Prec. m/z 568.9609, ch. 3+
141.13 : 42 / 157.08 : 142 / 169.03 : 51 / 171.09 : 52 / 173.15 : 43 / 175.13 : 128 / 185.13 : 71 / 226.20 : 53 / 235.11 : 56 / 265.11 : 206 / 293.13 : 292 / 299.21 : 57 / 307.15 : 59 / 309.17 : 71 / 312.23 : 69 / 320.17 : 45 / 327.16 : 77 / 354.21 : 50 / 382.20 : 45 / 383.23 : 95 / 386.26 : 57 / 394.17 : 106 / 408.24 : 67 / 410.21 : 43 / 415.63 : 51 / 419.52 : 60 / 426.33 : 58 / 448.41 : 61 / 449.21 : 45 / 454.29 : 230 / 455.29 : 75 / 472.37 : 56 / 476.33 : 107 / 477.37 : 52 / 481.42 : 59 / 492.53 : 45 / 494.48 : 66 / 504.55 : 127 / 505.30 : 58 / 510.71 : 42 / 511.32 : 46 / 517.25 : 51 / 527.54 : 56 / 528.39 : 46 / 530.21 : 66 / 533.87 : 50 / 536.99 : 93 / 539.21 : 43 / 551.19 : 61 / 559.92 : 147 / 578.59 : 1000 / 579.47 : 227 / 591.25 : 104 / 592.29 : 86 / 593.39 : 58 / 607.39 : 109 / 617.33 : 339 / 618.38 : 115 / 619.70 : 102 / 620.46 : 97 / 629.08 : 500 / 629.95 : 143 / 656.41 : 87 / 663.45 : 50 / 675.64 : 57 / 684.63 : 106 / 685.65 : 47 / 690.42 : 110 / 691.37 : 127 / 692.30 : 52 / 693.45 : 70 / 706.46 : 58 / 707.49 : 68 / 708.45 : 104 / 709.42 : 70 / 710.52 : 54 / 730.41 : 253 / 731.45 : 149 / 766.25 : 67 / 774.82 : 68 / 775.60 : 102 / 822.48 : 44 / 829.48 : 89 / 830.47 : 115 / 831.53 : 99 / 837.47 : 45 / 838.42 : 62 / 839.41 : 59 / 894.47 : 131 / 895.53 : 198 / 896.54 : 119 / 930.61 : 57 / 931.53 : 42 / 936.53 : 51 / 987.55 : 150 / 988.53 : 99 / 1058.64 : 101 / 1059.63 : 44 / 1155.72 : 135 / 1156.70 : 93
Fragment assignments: {"175.13": "y1 +R", "312.23": "y2 +H", "383.23": "y3 +A", "454.29": "y4 +A", "617.33": "y5 +Y", "730.41": "y6 +L", "829.48": "y7 +V", "930.61": "y8 +T", "987.55": "y9 +G", "494.48": "y9++", "1058.64": "y10 +A", "1155.72": "y11 +P", "578.59": "y11++", "629.08": "y12++ +T", "693.45": "y13++ +E", "320.17": "b3 +GVY", "157.08": "b2 or y1-H2O", "455.29": "y4 isotope", "618.38": "y5 isotope", "731.45": "y6 isotope", "931.53": "y8 isotope", "988.53": "y9 isotope", "1059.63": "y10 isotope", "1156.70": "y11 isotope"}
Candidate peptides: {"GVYETPAGTVLYAAHR": "high"}
PTMs: none
Chemical formula: C77H117N21O23
Calculated monoisotopic mass: 1703.8631 Da
Bonds covered: 13 of 15
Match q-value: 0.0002
Neutral mass: 1703.861 Da
Order taken from the database: G1-Y3

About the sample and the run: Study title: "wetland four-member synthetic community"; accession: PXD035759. The sample: organism: Ruminiclostridium cellulolyticum + Desulfovibrio vulgaris + Methanospirillum hungatei + Methanosaeta concilii; strain: H10 + Hildenborough + JF-1 + GP6; material: cells (quad-culture cell pellet); medium: modified VM medium with 10 g/L cellulose. enzyme=trypsin. Mass spectrometer LTQ Orbitrap Elite, fragmentation HCD. MS2 resolution: low (0.5 m/z tolerance).